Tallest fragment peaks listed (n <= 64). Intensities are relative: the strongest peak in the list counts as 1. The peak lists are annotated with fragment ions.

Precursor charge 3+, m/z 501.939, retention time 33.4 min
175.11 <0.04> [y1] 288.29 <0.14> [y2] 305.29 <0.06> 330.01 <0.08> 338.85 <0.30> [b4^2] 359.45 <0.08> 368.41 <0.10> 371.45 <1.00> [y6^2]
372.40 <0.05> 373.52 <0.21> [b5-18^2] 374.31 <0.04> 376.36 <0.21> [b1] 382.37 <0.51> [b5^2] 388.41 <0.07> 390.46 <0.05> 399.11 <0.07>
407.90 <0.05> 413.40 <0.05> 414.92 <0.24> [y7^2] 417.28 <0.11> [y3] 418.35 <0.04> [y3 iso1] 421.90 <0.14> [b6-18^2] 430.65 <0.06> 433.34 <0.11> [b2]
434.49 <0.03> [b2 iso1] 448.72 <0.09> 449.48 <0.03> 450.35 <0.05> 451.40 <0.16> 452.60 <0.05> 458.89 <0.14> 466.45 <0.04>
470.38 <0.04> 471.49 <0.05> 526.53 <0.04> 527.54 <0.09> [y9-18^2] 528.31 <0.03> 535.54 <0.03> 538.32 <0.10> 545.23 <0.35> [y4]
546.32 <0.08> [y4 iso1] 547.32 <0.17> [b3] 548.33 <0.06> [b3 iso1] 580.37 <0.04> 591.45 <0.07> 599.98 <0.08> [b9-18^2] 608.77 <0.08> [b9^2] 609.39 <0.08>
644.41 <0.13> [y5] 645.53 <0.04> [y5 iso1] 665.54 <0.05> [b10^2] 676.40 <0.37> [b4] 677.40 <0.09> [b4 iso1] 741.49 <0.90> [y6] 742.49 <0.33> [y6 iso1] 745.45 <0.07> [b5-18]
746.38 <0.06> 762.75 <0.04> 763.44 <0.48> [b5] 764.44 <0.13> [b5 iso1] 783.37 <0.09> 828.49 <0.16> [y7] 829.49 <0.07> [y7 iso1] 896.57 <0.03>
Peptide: [+304.2054]-AGNESPVQELR
Estimated probability: 0.99
Molecular formula: C56[13C]7H106N19[15N]O22 | Theoretical neutral mass: 1502.7996 Da | Intensity explained: 77% | Bonds covered: 10 of 10 | Source protein: WD repeat-containing protein 44 (Wdr44, Q9R037) | Order not fixed by the main ion series: none

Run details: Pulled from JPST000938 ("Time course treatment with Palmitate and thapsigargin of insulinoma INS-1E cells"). Material from Rattus rattus was analysed. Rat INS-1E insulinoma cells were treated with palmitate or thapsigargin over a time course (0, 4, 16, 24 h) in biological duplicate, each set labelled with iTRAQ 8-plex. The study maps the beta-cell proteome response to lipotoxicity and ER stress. Experimental condition: material: INS-1E insulinoma cells; strain: INS-1E. Cleavage enzyme: trypsin. The instrument was LTQ Orbitrap Velos, and the fragmentation method was CID. Fragments were measured at unit resolution, so match them within 0.5 m/z.